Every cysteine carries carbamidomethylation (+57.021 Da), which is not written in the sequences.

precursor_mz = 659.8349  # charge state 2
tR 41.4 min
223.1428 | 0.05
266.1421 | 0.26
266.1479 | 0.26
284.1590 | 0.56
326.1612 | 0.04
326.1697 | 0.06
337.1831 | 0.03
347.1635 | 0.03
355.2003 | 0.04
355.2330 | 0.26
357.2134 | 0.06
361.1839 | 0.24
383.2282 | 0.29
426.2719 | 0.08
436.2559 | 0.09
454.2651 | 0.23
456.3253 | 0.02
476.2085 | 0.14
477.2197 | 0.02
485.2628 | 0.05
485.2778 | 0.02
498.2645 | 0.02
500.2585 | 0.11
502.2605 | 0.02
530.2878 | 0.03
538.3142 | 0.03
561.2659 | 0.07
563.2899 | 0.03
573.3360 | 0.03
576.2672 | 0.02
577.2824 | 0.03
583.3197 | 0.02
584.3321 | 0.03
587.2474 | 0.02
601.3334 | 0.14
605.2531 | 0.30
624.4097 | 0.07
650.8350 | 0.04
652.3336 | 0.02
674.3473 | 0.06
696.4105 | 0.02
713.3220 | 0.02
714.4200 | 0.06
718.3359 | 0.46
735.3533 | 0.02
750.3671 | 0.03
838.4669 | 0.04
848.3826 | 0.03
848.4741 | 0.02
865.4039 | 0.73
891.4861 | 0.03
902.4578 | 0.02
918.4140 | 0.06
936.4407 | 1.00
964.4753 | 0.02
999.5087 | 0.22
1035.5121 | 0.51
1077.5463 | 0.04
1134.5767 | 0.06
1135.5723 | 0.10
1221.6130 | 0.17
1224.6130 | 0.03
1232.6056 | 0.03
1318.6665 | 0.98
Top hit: LGGLDDFEIPSR - 45%; alternatively SNVVISIEDEGR with an M+1 precursor - 10%
The fragments do not clearly separate these candidates.
Observed mass: 1317.655 Da
Ion assignments (top candidate):
y5-H2O 583.3197
y5 601.3334
p-H2O²⁺ 650.8350
b7 718.3359
p 1318.6665

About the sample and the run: The sample originates from Caulobacter vibrioides NA1000. The sample: strain: NA1000; material: whole cells. The digestion used trypsin. Tandem mass spectra were obtained on timsTOF Pro.